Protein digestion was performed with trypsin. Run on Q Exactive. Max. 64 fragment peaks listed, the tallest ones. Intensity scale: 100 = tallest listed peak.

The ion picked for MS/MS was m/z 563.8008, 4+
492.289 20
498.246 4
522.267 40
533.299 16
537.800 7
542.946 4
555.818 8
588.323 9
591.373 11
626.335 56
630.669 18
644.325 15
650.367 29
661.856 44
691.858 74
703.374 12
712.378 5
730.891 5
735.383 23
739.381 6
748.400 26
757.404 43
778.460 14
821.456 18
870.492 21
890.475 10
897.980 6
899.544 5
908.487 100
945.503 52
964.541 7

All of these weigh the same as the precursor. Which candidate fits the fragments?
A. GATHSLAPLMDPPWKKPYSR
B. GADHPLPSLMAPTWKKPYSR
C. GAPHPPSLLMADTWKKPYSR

C. A count of matched b and y ions gives 5 for A, 5 for B and 13 for C.

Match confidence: high, 99%
Fragment assignments: y4 522.267; y8(2+) 533.299; y10(2+) 626.335; y16(3+) 630.669; b7 644.325; y5 650.367; y11(2+) 691.858; b8-H2O 739.381; y12(2+) 748.400; b8 757.404; y6 778.460; b9 870.492; y16(2+) 945.503; y7 964.541